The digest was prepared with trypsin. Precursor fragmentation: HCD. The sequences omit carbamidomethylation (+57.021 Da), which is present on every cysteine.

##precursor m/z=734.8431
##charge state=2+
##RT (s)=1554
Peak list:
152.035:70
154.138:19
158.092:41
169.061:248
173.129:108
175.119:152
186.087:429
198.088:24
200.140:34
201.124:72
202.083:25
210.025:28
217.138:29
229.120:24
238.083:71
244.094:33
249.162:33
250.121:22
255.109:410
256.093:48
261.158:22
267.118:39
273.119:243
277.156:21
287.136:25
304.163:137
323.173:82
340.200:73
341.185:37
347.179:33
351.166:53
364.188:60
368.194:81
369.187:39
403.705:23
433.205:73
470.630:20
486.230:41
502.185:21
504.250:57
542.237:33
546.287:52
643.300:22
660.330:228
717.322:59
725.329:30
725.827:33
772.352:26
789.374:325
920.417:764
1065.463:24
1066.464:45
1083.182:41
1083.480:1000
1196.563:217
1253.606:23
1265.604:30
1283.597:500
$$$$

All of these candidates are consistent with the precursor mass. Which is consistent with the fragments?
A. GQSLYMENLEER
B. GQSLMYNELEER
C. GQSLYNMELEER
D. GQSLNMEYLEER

Option A. Match counts for b and y ions: 13 for A, 11 for B, 11 for C and 10 for D.

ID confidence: very strong, 99%
What each peak is: 158.092 is a(2)+, 169.061 is b(2)-NH3+, 173.129 is int SL-CO, 175.119 is y(1)+, 186.087 is b(2)+, 201.124 is int SL, 244.094 is int EN, 249.162 is int LY-CO, 255.109 is b(3)-H2O+, 256.093 is b(3)-NH3+, 273.119 is b(3)+, 277.156 is int LY, 287.136 is y(2)-NH3+, 304.163 is y(2)+, 364.188 is int SLY, 368.194 is b(4)-H2O+, 433.205 is y(3)+, 542.237 is y(8)++, 546.287 is y(4)+, 643.300 is y(5)-NH3+, 660.330 is y(5)+, 772.352 is y(6)-NH3+, 789.374 is y(6)+, 920.417 is y(7)+, 1065.463 is y(8)-H2O+, 1083.480 is y(8)+, 1196.563 is y(9)+, 1283.597 is y(10)+